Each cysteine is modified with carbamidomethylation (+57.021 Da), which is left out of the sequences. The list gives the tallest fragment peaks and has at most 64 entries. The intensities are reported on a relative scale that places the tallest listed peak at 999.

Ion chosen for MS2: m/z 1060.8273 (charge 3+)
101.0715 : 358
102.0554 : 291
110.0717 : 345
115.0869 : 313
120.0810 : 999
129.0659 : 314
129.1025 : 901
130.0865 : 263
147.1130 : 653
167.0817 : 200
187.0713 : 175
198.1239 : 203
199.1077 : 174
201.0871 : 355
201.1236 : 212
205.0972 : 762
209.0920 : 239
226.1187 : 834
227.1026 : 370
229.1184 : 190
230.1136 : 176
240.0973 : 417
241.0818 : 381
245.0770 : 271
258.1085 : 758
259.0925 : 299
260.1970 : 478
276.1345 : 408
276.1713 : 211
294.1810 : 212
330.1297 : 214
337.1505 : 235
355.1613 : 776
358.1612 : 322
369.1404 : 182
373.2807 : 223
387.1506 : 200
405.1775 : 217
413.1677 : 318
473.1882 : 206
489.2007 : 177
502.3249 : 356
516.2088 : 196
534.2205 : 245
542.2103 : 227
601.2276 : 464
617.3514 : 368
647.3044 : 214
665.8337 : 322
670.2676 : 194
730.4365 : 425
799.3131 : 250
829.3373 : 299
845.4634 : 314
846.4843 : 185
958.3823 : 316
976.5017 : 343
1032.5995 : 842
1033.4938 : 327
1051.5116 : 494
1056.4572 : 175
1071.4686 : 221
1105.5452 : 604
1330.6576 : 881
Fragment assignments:
101.07 → Imm-Q
102.06 → Imm-E
120.08 → Imm-F
129.07 → internal GA
129.10 → y1-H2O
130.09 → y1-NH3
147.11 → y1
187.07 → internal EG
198.12 → internal PQ-CO
199.11 → internal EP-CO
201.09 → internal AE
201.12 → internal DI-CO
205.10 → b2
209.09 → internal EP-H2O
226.12 → internal PQ
227.10 → internal EP
229.12 → internal DI
230.11 → internal EQ-CO
240.10 → internal EQ-H2O
241.08 → internal EE-H2O
245.08 → internal DE
258.11 → internal EQ
259.09 → internal EE
260.20 → y2
276.13 → b3
276.17 → internal FK
330.13 → internal AEE
337.15 → internal QEP-H2O
355.16 → internal QEP
358.16 → internal IDE
369.14 → internal EEQ-H2O
373.28 → y3
387.15 → internal EEQ
405.18 → b4
413.17 → internal EPEG
473.19 → internal DIDE
489.20 → internal EMDI
502.32 → y4
516.21 → b5-H2O
534.22 → b5
542.21 → internal PEGEE
601.23 → internal PQEMD
617.35 → y5
647.30 → b6
665.83 → y11 2+
670.27 → internal PEGEEQ
730.44 → y6
845.46 → y7
976.50 → y8
1033.49 → b9-H2O
1051.51 → b9
1105.55 → y9
1330.66 → y11
Peptide: FGAEELFKEPEGEEQEPQEMDIDEILK via the M+1 peak 90%
Modifications: none; Molecular formula: C139H211N31O52S; Organism: Homo sapiens; Measured neutral mass: 3179.460 Da (M+1 peak)

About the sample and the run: Taxon: Homo sapiens. Sample conditions: material: T lymphocyte nuclei; extract: TiO2 phosphopeptide enrichment; silac mix: resting vs IL-2 stimulated 5 min. Proteolysis was carried out with trypsin. Fragmented by HCD.